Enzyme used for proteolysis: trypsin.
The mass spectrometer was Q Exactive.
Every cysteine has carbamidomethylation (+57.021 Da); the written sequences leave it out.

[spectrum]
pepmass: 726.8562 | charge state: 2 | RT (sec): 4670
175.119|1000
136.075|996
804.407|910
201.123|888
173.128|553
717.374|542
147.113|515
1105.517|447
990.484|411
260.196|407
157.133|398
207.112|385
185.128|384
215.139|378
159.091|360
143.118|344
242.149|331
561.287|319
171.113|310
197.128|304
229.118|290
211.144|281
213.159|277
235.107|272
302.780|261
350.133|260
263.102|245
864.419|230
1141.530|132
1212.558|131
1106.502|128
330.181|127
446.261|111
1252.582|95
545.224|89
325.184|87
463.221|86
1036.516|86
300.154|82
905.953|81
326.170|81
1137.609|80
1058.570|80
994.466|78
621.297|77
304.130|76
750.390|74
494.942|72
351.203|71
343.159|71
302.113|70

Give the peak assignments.
y(1)+ +K: 147.113
y(2)+ +L: 260.196
y(4)+ +AN[+0.9840]: 446.261
y(5)+ +D: 561.287
y(7)+ +GV: 717.374
y(8)+ +S: 804.407
y(9)+ +W: 990.484
y(10)+ +D: 1105.517
y(11)+ +F: 1252.582
b(2)+ +LS: 201.123
b(4)+ +FD: 463.221
b(3)-H2O+: 330.181
a(2)+: 173.128
internal SF-CO: 207.112
internal N[+0.9840]L: 229.118
internal SF: 235.107
internal FD: 263.102
internal AN[+0.9840]L: 300.154
internal DW: 302.113
internal GVDA: 343.159
internal SFD: 350.133
imm(W): 159.091

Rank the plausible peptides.
LSFDWSGVDAN[+0.9840]LK
How sure: near certain

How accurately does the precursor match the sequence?
Taking 726.8539 as the calculated m/z, the error equals +3.2 ppm.

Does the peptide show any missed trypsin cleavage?
Zero missed sites.

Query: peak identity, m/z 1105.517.
m/z: 1105.517 | Ion: y(10)+ | Description: the last 10 residues (DWSGVDANLK), charge 1+